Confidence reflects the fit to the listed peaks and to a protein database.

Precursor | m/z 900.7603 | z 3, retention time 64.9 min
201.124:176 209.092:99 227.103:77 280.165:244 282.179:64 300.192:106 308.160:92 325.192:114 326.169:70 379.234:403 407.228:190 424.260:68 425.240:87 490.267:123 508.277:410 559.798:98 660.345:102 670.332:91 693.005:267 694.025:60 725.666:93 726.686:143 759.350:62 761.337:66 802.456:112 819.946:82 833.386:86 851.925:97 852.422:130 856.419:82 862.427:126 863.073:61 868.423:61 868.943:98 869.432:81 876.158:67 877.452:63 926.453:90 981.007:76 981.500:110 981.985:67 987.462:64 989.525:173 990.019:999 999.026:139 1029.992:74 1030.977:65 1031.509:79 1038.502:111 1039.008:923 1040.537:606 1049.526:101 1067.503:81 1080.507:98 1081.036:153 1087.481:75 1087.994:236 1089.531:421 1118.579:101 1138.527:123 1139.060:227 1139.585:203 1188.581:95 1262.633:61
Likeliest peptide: EPVVTPQDLEGPGR(+6)AES(ph)K(+4)ES(ph)VGSR(+6) (strong)
Elemental formula: C93[13C]12H172[2H]4N32O46P2
Theoretical neutral mass: 2699.2545 Da
Share of listed intensity explained: 38%
Cleavages seen: 8 of 23
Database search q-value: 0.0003
Species: Homo sapiens
Neutral mass: 2699.259 Da
Identified fragments: 209.092 b2-H2O, 227.103 b2, 282.179 internal-VVT-H2O, 300.192 internal-VVT, 308.160 b3-H2O, 325.192 y3, 326.169 b3, 407.228 b4-H2O, 424.260 y4, 425.240 b4, 508.277 b5-H2O, 759.350 y13-H2O²⁺, 852.422 y7, 868.943 y16-H3PO4²⁺, 926.453 y17-H3PO4²⁺, 981.985 b18-H2O²⁺, 1039.008 y19-H3PO4²⁺, 1087.994 y19²⁺, 1089.531 y20-H3PO4²⁺, 1138.527 y20²⁺, 1139.060 y21-H3PO4²⁺, 1262.633 b12

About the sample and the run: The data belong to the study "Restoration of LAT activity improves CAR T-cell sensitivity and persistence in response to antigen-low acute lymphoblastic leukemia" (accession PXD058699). Taxon: Homo sapiens. Sample details: strain: Jurkat (CD22BBz CAR clone) co-incubated with NALM6; material: cells; time: 15 min co-incubation; extract: phosphopeptides (TiO2 and Fe-NTA enrichment); fraction: high pH fraction 5. Enzyme used for proteolysis: trypsin. Acquisition: HCD on Q Exactive HF-X.